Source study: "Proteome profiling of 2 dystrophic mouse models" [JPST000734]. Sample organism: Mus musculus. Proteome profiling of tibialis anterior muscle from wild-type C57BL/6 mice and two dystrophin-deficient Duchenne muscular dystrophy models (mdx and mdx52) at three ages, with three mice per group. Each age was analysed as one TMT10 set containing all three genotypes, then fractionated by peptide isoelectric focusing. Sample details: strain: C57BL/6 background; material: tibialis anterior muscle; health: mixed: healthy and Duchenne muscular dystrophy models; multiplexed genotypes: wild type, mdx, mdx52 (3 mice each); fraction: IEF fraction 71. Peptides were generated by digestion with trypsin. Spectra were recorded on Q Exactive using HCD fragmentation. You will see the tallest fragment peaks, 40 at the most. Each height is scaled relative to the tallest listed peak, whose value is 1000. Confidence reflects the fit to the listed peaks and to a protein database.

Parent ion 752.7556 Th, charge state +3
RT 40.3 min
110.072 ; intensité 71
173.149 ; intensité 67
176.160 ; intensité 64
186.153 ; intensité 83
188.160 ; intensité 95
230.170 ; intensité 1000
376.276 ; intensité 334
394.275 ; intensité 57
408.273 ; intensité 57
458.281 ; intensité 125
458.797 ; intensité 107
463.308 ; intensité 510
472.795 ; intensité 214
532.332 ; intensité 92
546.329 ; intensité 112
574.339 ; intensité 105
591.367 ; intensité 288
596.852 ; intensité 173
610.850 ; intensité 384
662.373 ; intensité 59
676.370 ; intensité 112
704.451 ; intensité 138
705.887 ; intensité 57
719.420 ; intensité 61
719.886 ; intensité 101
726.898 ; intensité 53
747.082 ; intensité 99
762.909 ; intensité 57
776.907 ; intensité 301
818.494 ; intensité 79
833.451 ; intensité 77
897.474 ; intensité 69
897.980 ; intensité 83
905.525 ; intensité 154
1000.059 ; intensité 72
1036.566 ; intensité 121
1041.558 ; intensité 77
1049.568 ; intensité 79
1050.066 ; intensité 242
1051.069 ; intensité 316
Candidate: [TMT6plex]-K[Succinyl]K[TMT6plex]EFEMSNLQSK[TMT6plex], 90%
Formula: C91[13C]12H169N20[15N]3O30S
Theoretical neutral mass: 2255.2440 Da
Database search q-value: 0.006
Stretches of unproven order: none
Fragment ions: cleaved tag at 230.170 | y2 at 463.308 | b5 2+ at 610.850 | y1 at 376.276 | b8 2+ at 776.907 | y3 at 591.367 | b3 2+ at 472.795 | y6 at 905.525 | y4 at 704.451 | b1 at 458.281 | y7 at 1036.566 | b6 2+ at 676.370 | b4 2+ at 546.329 | y3-NH3 at 574.339 | b7 2+ at 719.886 | precursor-NH3 3+ at 747.082 | b10 2+ M+1 at 897.980 | y5 at 818.494 | b9 2+ at 833.451 | b10 2+ at 897.474 | b2 2+ at 408.273